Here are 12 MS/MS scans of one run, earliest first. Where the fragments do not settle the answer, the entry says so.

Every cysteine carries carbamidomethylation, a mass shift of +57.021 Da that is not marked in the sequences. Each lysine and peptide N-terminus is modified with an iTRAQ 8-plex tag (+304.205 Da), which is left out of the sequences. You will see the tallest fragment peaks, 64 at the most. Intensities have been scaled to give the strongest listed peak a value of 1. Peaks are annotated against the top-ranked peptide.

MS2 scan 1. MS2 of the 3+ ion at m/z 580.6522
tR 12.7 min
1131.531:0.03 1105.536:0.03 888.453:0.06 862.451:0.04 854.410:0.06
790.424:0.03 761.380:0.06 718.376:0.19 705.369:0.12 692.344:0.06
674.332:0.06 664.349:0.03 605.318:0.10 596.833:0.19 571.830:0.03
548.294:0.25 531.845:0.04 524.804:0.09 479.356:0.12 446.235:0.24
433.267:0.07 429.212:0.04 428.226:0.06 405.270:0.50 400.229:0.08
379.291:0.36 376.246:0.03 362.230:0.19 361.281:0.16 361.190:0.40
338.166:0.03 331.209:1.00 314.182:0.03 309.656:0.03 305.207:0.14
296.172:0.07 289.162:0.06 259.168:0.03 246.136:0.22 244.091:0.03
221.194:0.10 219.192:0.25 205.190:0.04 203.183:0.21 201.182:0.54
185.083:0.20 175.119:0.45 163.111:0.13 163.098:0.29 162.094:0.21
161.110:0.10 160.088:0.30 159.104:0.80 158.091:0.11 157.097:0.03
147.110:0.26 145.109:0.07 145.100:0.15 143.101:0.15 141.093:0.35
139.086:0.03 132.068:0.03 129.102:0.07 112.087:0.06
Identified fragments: 175.12 y1 +R; 331.21 y3 +GV; 446.24 y4 +D; 524.80 y7++ +P[Oxidation]GK; 596.83 y9++ +GS; 362.23 b1 +G; 433.27 b2 +A; 548.29 b3 +D; 605.32 b4 +G; 692.34 b5 +S; 705.37 b9++; 158.09 y1-NH3; 314.18 y3-NH3; 428.23 y4-H2O; 429.21 y4-NH3; 674.33 b5-H2O; 405.27 a2; 664.35 a5; 244.09 int ADG; 112.09 immonium R-NH3
Peptide call: GADGSP[Oxidation]GKDGVR
Confidence: more likely than not, 75%
Lower-ranked matches: another sequence or form, less likely, 25%
Observed mass: 1738.935 Da

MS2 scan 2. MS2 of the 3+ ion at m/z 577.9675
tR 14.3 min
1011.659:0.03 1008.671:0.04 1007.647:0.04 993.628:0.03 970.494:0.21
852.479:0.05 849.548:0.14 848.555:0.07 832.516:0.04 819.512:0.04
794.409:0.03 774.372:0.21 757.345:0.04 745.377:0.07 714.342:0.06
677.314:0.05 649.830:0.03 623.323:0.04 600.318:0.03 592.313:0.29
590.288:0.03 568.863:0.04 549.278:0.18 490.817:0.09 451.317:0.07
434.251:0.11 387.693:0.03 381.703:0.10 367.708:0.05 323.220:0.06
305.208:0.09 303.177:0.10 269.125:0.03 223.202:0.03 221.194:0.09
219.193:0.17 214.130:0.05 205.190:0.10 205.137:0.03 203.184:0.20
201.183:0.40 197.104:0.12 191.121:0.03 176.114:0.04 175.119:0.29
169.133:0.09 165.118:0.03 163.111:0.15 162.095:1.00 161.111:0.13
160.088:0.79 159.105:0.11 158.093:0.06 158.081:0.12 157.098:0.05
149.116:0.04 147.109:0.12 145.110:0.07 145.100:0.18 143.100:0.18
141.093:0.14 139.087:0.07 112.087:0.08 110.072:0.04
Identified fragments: 175.12 y1 +R; 303.18 y2 +Q; 590.29 y5 +GTQ[Deamidated]; 677.31 y6 +S; 774.37 y7 +P; 387.69 y7++; 970.49 y9 +PV; 592.31 y11++ +GR; 649.83 y12++ +D; 434.25 b1 +E; 549.28 b2 +D; 381.70 b4++ +GR; 600.32 b9++; 158.09 y1-NH3; 757.35 y7-NH3; 745.38 b4-NH3; 112.09 immonium R-NH3
Peptide call: EDGRPVPSGTQ[Deamidated]QR
Confidence: highly likely, 90%
Lower-ranked matches: EDGRPVPSGTQQ[Deamidated]R, less likely, 10%
Molecular formula: C64[13C]7H118N23[15N]O26
Precursor error: -2.7 ppm
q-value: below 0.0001
Observed mass: 1730.881 Da

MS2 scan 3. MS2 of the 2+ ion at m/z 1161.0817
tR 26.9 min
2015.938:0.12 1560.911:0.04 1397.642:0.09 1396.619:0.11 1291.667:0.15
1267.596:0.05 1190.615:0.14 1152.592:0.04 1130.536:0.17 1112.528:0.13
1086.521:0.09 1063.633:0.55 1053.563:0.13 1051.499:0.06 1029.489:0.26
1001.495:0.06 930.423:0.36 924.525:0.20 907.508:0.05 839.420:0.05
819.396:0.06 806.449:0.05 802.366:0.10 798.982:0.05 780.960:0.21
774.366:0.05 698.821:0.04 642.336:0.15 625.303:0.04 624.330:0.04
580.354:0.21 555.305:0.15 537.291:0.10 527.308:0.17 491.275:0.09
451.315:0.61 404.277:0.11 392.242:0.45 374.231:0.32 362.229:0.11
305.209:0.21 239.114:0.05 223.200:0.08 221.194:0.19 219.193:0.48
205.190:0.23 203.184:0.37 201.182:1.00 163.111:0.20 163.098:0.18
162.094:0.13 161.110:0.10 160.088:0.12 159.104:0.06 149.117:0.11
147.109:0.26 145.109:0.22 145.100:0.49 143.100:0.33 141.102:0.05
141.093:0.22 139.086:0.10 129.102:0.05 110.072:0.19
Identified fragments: 451.32 y1 +K; 580.35 y2 +E; 924.53 y6; 1053.56 y7 +E; 1190.62 y8 +H; 1291.67 y9 +T; 392.24 b1 +S; 555.31 b2 +Y; 642.34 b3 +S; 802.37 b4 +C; 930.42 b5 +Q; 1029.49 b6 +V; 1130.54 b7 +T; 1267.60 b8 +H; 698.82 b9++ +E; 537.29 b2-H2O; 624.33 b3-H2O; 1112.53 b7-H2O; 527.31 a2; 774.37 a4; 1001.50 a6; 110.07 immonium H; 305.21 cleaved tag
Peptide call: SYSCQVTHEGSTVEK as its M+1 isotope
Confidence: almost certain, 99%
Molecular formula: C84[13C]14H158N26[15N]2O34S
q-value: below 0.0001
Observed mass: 2320.149 Da (M+1 peak)

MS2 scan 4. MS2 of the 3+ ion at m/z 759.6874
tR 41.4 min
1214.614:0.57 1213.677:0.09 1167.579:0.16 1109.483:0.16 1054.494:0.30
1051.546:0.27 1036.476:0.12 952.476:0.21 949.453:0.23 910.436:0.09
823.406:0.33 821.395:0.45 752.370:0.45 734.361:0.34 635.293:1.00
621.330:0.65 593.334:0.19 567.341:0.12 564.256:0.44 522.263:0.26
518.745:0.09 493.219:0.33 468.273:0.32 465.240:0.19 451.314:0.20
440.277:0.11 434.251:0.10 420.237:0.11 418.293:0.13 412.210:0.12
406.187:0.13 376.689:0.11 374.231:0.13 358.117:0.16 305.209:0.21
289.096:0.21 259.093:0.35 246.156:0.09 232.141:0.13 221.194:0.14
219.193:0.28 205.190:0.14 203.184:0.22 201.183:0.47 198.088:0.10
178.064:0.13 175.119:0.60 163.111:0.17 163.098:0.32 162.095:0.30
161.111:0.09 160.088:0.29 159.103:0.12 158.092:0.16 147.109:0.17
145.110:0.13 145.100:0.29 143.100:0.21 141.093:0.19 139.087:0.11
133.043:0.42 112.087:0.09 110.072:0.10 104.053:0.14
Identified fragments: 175.12 y1 +R; 246.16 y2 +A; 406.19 y3 +C; 493.22 y4 +S; 564.26 y5 +A; 635.29 y6 +A; 734.36 y7 +V; 821.40 y8 +S; 949.45 y9 +Q; 1109.48 y10 +C; 465.24 b1 +C; 522.26 b2 +G; 621.33 b3 +V; 752.37 b4 +M; 823.41 b5 +A; 910.44 b6 +S; 1054.49 b8 +SG; 1167.58 b9 +L; 158.09 y1-NH3; 1036.48 b8-H2O; 593.33 a3; 289.10 int CQ; 104.05 immonium M; 112.09 immonium R-NH3; 133.04 immonium C(cam)
Peptide call: CGVMASSGLCQSVAASCAR as its M+1 isotope
Confidence: almost certain, 99%
Molecular formula: C82[13C]7H154N29[15N]O31S4
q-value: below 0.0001
Observed mass: 2276.040 Da (M+1 peak)

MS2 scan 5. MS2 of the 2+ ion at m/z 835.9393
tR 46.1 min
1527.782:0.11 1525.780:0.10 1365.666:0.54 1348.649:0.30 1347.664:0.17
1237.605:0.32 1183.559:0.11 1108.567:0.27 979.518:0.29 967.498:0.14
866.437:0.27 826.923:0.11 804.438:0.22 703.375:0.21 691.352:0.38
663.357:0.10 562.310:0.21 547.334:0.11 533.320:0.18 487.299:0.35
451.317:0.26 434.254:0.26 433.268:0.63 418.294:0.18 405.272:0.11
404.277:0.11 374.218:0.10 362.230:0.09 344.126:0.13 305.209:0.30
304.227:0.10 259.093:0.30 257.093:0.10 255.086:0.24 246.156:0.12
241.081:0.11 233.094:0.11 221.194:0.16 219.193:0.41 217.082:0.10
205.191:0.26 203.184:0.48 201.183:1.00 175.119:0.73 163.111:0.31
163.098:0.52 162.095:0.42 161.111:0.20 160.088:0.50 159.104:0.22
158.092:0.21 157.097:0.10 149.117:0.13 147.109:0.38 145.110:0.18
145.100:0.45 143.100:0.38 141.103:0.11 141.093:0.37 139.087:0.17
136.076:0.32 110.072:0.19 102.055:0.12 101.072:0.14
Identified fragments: 175.12 y1 +R; 246.16 y2 +A; 374.22 y3 +Q; 487.30 y4 +L; 703.38 y6 +SE; 866.44 y7 +Y; 979.52 y8 +L; 1108.57 y9 +E; 1237.61 y10 +E; 433.27 b1 +Q; 562.31 b2 +E; 691.35 b3 +E; 804.44 b4 +L; 967.50 b5 +Y; 1183.56 b7 +SE; 158.09 y1-NH3; 405.27 a1; 663.36 a3; 826.92 prec-NH3++; 101.07 immonium Q; 102.06 immonium E; 136.08 immonium Y
Peptide call: QEELYSELQAR as its M+1 isotope
Confidence: almost certain, 99%
Molecular formula: C65[13C]7H116N19[15N]O25
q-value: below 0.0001
Observed mass: 1669.864 Da (M+1 peak)

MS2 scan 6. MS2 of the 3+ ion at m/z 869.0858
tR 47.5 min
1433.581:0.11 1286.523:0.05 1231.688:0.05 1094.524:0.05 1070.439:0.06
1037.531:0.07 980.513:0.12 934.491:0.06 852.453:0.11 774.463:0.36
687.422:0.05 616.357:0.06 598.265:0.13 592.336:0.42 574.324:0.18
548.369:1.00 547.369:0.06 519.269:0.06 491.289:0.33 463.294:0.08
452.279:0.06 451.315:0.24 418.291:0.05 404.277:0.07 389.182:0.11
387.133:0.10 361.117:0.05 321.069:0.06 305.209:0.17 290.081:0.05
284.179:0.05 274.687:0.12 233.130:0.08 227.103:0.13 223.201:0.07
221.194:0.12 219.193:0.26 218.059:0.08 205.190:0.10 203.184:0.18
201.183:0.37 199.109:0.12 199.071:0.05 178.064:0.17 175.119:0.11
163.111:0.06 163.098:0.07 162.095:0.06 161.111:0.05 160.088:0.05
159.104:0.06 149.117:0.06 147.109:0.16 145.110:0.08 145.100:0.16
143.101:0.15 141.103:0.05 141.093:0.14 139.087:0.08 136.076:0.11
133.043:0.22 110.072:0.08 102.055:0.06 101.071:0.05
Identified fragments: 451.32 y1 +K; 548.37 y2 +P; 274.69 y2++; 774.46 y4 +PE; 934.49 y5 +C; 1094.52 y6 +C; 491.29 b1 +W; 592.34 b2 +T; 852.45 b4 +PY; 980.51 b5 +Q; 1037.53 b6 +G; 574.32 b2-H2O; 463.29 a1; 361.12 int CEA; 387.13 int CPE; 389.18 int PYQ; 101.07 immonium Q; 102.06 immonium E; 133.04 immonium C(cam); 136.08 immonium Y; 305.21 cleaved tag
Peptide call: WTPYQGCEALCCPEPK as its M+1 isotope
Confidence: almost certain, 99%
Molecular formula: C100[13C]14H174N28[15N]2O33S3
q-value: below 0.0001
Observed mass: 2604.236 Da (M+1 peak)

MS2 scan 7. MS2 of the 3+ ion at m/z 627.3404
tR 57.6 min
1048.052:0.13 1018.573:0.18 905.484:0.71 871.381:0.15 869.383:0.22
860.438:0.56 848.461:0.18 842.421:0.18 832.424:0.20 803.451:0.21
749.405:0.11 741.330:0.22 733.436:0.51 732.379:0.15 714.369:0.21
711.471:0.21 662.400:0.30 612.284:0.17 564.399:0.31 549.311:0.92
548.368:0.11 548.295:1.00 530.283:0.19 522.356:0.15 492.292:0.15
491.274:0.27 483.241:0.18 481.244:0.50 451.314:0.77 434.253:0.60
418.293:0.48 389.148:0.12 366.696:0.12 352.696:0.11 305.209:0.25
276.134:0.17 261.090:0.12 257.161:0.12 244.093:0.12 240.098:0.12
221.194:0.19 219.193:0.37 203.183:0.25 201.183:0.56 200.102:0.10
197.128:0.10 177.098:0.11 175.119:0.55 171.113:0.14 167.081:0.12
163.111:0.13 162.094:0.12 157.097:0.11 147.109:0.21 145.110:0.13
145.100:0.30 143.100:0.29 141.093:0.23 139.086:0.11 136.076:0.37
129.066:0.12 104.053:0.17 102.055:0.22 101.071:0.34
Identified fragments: 175.12 y1 +R; 492.29 y4 +FAV; 549.31 y5 +G; 662.40 y6 +L; 733.44 y7 +A; 848.46 y8 +D; 905.48 y9 +G; 1018.57 y10 +I; 434.25 b1 +E; 491.27 b2 +G; 548.30 b3 +G; 732.38 b5 +PS; 860.44 b6 +Q; 257.16 y2-NH3; 530.28 b3-H2O; 714.37 b5-H2O; 842.42 b6-H2O; 171.11 int IG; 244.09 int GDA; 276.13 int GFA; 101.07 immonium Q; 102.06 immonium E; 305.21 cleaved tag
Peptide call: EGGPSQIGDALGFAVR as its M+2 isotope
Confidence: almost certain, 99%
Molecular formula: C75[13C]7H132N23[15N]O26
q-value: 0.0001
Observed mass: 1878.999 Da (M+2 peak)

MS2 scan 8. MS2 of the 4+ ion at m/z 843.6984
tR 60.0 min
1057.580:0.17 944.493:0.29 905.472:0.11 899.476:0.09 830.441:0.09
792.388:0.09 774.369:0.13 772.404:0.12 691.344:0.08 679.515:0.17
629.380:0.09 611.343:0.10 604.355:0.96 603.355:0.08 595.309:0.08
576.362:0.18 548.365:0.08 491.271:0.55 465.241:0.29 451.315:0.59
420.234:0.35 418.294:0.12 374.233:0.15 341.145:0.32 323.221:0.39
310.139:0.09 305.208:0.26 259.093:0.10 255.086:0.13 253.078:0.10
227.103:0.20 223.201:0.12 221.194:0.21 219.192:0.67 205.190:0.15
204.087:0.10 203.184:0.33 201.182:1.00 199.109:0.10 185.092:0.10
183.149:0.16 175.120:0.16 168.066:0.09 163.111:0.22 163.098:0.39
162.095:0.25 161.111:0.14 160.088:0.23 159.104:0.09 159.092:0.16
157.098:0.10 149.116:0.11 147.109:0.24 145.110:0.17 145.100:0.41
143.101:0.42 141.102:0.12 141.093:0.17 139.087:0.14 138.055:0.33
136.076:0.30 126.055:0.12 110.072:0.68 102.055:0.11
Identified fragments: 451.32 y1 +K; 611.34 y2 +C; 629.38 y5++ +KDV; 420.23 b1 +D; 491.27 b2 +A; 604.36 b3 +I; 830.44 b5 +PE; 944.49 b6 +N; 1057.58 b7 +L; 576.36 a3; 341.15 int PEN; 102.06 immonium E; 305.21 cleaved tag
Peptide call: DAIPENLPPLTADFAEDKDVCK as its M+1 isotope
Confidence: highly likely, 90%
Molecular formula: C128[13C]21H240N35[15N]3O47S
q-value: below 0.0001
Observed mass: 3370.764 Da (M+1 peak)

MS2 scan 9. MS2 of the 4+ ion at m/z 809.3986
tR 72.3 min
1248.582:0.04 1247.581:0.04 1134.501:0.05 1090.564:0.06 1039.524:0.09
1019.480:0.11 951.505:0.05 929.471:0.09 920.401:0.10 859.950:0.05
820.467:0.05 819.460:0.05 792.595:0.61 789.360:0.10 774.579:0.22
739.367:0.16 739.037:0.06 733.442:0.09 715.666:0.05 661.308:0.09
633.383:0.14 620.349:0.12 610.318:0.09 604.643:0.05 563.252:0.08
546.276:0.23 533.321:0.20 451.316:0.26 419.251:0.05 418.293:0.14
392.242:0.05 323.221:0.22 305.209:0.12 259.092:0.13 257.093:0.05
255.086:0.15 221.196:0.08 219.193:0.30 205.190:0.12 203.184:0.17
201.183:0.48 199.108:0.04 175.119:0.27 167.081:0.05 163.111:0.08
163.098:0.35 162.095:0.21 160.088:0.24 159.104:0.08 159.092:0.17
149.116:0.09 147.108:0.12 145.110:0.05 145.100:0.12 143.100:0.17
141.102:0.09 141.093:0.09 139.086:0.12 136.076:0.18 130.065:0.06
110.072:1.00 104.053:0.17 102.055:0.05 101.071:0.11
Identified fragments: 175.12 y1 +R; 546.28 y4 +HFS; 661.31 y5 +D; 789.36 y6 +Q; 920.40 y7 +M; 1019.48 y8 +V; 1134.50 y9 +D; 1247.58 y10 +L; 418.29 b1 +I; 533.32 b2 +D; 620.35 b3 +S; 733.44 b4 +L; 101.07 immonium Q; 102.06 immonium E; 104.05 immonium M; 110.07 immonium H; 1248.58 y10 M+1
Peptide call: IDSLLENDRQQTHMLDVMQDHFSR as its M+2 isotope
Confidence: more likely than not, 70%
Lower-ranked matches: IDSLLEN[Deamidated]DRQQTHMLDVMQDHFSR as its M+1 isotope, less likely, 20%; IDSLLENDRQ[Deamidated]QTHMLDVMQDHFSR as its M+1 isotope, less likely, 5%; IDSLLENDRQQ[Deamidated]THMLDVMQDHFSR as its M+1 isotope, less likely, 5%
Observed mass: 3233.565 Da (M+2 peak)

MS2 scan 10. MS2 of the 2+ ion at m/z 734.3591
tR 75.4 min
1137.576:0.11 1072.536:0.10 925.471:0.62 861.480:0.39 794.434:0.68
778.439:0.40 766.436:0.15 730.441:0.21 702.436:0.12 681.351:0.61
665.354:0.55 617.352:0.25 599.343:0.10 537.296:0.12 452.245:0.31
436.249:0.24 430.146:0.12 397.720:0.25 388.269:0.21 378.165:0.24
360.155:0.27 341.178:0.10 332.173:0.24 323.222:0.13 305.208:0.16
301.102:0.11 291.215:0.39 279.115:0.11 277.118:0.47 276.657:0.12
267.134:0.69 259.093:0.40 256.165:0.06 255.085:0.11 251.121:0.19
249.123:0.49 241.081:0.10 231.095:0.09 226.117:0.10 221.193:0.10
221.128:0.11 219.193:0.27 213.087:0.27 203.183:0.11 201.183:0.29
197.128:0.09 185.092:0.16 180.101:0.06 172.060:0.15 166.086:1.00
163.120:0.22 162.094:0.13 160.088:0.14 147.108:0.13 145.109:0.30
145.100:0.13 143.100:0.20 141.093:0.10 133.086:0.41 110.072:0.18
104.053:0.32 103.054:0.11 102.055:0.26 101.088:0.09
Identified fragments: 166.09 y1 +F; 267.13 y2 +T; 452.25 b1 +M[Oxidation]; 681.35 b3 +TQ; 794.43 b4 +I; 925.47 b5 +M; 1072.54 b6 +F; 249.12 y2-H2O; 378.17 y3-H2O; 617.35 b3-CH4SO; 730.44 b4-CH4SO; 861.48 b5-CH4SO; 766.44 a4; 102.06 immonium E; 104.05 immonium M; 305.21 cleaved tag
Peptide call: M[Oxidation]TQIMFETF
Confidence: highly likely, 85%
Lower-ranked matches: MTQIM[Oxidation]FETF, less likely, 15%
Molecular formula: C59[13C]7H102N13[15N]O19S2
Precursor error: -3.8 ppm
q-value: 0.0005
Observed mass: 1466.704 Da
Peptide ends: one end was not made by the enzyme

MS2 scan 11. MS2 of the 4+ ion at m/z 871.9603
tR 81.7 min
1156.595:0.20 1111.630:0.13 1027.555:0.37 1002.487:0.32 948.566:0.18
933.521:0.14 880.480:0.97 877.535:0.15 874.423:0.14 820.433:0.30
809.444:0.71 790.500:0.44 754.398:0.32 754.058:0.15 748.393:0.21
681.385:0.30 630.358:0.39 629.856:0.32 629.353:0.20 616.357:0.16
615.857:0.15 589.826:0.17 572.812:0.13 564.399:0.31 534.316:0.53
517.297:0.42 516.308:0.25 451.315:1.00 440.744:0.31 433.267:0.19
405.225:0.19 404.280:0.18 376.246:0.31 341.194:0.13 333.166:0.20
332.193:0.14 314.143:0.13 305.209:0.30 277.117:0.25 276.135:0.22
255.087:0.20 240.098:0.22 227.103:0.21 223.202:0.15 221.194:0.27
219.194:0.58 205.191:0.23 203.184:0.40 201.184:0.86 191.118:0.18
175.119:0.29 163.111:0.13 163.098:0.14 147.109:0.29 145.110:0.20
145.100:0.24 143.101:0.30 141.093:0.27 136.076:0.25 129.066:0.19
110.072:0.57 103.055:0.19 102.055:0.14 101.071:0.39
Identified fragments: 451.32 y1 +K; 564.40 y2 +I; 790.50 y4 +PE; 877.54 y5 +S; 948.57 y6 +A; 1111.63 y7 +Y; 376.25 b1 +A; 433.27 b2 +G; 534.32 b3 +T; 681.39 b4 +F; 809.44 b5 +Q; 880.48 b6 +A; 1027.56 b7 +F; 1156.60 b8 +E; 748.39 y11-H2O++; 516.31 b3-H2O; 314.14 int GQQ; 101.07 immonium Q; 102.06 immonium E; 110.07 immonium H; 136.08 immonium Y; 305.21 cleaved tag
Peptide call: AGTFQAFEQFGQQLLAHGHYASPEIK as its M+1 isotope
Confidence: highly likely, 95%
Molecular formula: C146[13C]14H239N41[15N]2O44
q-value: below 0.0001
Observed mass: 3483.812 Da (M+1 peak)

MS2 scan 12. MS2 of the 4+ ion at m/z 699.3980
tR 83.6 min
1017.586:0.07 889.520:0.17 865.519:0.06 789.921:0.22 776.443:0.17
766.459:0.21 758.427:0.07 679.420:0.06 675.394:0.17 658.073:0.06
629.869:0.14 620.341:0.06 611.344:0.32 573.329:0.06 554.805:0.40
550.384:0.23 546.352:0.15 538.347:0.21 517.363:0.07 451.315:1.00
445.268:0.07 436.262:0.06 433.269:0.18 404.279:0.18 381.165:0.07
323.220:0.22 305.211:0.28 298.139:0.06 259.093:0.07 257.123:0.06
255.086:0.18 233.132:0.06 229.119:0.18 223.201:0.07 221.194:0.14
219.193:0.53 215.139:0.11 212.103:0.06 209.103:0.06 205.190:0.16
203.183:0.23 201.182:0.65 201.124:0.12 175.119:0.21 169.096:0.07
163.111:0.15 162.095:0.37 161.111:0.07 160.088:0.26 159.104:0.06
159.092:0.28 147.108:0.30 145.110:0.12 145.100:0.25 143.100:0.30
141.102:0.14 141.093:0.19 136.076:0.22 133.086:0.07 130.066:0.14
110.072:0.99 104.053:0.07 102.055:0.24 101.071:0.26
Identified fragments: 451.32 y1 +K; 550.38 y2 +V; 679.42 y3 +E; 766.46 y4 +S; 865.52 y5 +V; 433.27 b1 +Q; 546.35 b2 +I; 675.39 b3 +E; 776.44 b4 +T; 889.52 b5 +L; 1017.59 b6 +Q; 758.43 b4-H2O; 101.07 immonium Q; 102.06 immonium E; 305.21 cleaved tag
Peptide call: QIETLQQLVEVDGGIVSEVK as its M+2 isotope
Confidence: highly likely, 95%
Molecular formula: C109[13C]14H210N30[15N]2O40
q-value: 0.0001
Observed mass: 2793.563 Da (M+2 peak)

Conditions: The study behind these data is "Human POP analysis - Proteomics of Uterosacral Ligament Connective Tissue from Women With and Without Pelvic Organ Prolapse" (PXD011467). The sample under study is from Homo sapiens. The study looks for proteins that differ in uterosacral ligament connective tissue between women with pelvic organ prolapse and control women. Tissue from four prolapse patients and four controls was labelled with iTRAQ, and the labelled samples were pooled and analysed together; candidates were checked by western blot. Sample details: material: uterosacral ligament connective tissue. Protease: trypsin. Recorded on Q Exactive.